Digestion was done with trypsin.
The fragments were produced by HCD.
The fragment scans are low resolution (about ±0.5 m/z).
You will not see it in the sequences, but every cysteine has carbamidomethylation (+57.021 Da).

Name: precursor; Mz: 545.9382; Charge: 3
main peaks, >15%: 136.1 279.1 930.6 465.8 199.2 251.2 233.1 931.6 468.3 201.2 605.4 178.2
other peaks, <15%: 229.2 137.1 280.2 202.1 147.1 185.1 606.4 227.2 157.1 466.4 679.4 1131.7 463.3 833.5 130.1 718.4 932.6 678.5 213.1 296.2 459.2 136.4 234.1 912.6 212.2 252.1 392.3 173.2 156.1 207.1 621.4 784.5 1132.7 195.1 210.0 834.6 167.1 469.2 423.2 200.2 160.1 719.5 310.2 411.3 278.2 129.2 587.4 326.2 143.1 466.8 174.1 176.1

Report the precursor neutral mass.
The value is 1634.793 Da, the product of (m/z − 1.00728) and 3.

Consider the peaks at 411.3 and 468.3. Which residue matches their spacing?
The residue mass of glycine (G) is 57.0, which matches the gap of 57.0.

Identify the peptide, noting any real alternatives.
YDLISNPDIHGTYK (high, 99%)

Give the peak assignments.
y1 147.1; y2 310.2; y3 411.3; y4 468.3; y5 605.4; y6 718.4; y7 833.5; y8 930.6; y8^2 465.8; y10 1131.7; y12^2 679.4; b2 279.1; b3 392.3; y1-18 129.2; y5-18 587.4; a2 251.2; a6 678.5; Imm-Y 136.1; y4 13C 469.2; y6 13C 719.5; y7 13C 834.6; y8 13C 931.6; y10 13C 1132.7

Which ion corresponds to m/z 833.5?
The ion y7 gives the peak at m/z 833.5; it corresponds to the last 7 residues (DIHGTYK), charge 1+.